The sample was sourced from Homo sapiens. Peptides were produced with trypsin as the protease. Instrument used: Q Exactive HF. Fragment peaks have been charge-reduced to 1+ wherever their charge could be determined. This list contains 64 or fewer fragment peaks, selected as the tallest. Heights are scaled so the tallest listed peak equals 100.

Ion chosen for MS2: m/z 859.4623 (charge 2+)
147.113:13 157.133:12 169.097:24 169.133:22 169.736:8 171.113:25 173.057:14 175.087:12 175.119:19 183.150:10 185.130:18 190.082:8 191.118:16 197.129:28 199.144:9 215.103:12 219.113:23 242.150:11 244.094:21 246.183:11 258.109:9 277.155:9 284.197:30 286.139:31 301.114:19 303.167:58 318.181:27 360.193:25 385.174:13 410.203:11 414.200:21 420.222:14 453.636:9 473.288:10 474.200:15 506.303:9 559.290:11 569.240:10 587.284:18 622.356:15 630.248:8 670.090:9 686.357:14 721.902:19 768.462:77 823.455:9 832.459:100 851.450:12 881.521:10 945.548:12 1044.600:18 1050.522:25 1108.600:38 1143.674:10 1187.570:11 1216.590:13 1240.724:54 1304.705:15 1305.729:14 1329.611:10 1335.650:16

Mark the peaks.
| m/z | ion |
|---|---|
| 147.113 | y1 |
| 171.113 | b2 |
| 246.183 | y2 |
| 286.139 | b3 |
| 301.114 | internal GDQ |
| 360.193 | internal PVY |
| 414.200 | b4 |
| 474.200 | internal PTQM[Oxidation] |
| 506.303 | y4 |
| 587.284 | internal PTQM[Oxidation]L |
| 686.357 | internal PTQM[Oxidation]LV |
| 768.462 | y7-CH4SO |
| 832.459 | y7 |
| 945.548 | y8 |
| 1108.600 | y9 |
| 1143.674 | y10-CH4SO |

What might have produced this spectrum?
LGDQPVYLPTQM[Oxidation]LVK
Confidence in the match: 0.99

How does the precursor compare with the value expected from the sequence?
The m/z should be 859.4633 in theory, so the error is -1.2 ppm.

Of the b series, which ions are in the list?
b2, b3 and b4.

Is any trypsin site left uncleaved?
There are none.

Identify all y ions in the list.
y1, y2, y4, y7, y8 and y9.